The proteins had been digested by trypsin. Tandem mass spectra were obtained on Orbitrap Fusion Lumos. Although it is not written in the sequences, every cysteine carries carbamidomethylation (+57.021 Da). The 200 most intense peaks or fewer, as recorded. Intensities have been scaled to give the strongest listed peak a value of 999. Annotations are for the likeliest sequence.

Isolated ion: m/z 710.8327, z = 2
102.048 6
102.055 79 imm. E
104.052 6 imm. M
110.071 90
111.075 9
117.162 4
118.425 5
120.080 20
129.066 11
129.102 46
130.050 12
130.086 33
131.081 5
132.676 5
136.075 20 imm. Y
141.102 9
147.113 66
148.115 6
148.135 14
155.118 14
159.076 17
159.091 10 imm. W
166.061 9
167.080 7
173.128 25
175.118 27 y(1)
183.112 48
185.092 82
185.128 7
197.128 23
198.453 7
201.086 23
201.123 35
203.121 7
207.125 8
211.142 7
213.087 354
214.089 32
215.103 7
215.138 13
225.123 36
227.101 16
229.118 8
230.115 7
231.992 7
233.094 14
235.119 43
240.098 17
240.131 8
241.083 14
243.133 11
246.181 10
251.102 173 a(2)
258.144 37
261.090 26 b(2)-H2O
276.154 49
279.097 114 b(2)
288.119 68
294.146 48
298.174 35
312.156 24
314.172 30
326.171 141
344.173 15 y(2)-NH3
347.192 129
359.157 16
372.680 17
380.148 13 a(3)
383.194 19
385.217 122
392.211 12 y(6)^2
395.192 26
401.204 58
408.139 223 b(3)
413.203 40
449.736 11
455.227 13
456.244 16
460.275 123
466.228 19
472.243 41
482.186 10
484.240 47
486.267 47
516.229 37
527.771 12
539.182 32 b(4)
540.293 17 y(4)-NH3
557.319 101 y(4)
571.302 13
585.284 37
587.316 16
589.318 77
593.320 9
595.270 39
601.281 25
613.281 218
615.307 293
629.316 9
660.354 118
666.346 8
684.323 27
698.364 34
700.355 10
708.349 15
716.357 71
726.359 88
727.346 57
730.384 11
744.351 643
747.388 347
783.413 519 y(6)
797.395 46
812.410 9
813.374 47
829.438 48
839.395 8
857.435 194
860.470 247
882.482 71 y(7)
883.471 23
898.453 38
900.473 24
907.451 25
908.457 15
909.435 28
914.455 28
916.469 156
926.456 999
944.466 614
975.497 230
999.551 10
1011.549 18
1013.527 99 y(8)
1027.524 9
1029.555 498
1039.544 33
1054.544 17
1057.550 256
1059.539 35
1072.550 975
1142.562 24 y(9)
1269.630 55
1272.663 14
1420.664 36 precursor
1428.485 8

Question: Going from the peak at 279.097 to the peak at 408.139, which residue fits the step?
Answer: Observed 129.042, residue mass 129.043, matched to glutamate (E).

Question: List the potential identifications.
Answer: DYEMVPEPVWR [almost certain]

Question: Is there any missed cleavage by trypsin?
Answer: It has none.

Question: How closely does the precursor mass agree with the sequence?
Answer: m/z calculated: 710.8319. Resulting error: +1.1 ppm.